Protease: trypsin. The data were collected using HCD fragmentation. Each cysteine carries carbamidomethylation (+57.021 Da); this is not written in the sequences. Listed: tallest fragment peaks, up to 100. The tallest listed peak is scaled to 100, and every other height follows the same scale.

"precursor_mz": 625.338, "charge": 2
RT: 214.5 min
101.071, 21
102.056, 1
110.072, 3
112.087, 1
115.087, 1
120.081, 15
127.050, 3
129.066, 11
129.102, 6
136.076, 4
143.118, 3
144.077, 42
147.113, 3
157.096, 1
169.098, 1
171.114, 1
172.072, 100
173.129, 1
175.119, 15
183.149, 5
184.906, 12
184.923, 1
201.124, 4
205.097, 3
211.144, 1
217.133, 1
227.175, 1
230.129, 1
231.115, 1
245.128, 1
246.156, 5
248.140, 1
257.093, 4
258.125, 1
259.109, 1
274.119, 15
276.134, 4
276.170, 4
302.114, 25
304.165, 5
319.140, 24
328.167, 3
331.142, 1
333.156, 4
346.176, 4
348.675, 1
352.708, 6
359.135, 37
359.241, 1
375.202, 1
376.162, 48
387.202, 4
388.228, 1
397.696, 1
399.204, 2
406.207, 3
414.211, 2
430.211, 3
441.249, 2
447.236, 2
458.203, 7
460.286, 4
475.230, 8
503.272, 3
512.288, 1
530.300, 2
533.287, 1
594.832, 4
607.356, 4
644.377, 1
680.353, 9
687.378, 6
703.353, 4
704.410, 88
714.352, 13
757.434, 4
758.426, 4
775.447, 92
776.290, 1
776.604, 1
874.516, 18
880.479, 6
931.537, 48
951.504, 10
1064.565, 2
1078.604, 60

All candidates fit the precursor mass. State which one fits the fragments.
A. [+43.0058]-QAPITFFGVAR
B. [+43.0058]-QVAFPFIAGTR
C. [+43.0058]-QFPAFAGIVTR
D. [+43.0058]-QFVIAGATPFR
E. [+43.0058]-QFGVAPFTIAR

E, sequence [+43.0058]-QFGVAPFTIAR.

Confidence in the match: 99%
Annotated peaks:
y1 +R	175.119
y2 +A	246.156
y3 +I	359.241
y4 +T	460.286
y5 +F	607.356
y6 +P	704.410
y6²⁺	352.708
y7 +A	775.447
y7²⁺	388.228
y8 +V	874.516
y9 +G	931.537
y10 +F	1078.604
b1 +[+43.0058]-Q	172.072
b2 +F	319.140
b3 +G	376.162
b4 +V	475.230
y6-NH3	687.378
y7-H2O	757.434
y7-NH3	758.426
b2-NH3	302.114
b3-NH3	359.135
b4-NH3	458.203
a1	144.077
a4	447.236
internal GV-CO	129.102
internal VA-CO	143.118
internal GV	157.096
internal AP	169.098
internal VA	171.114
internal FG	205.097
internal PF-CO	217.133
internal PF	245.128
internal FGV	304.165
internal PFT-H2O	328.167
internal PFT	346.176
internal FGVA	375.202
internal PFTIA	530.300
imm(Q)	101.071
imm(R-NH3)	112.087
imm(F)	120.081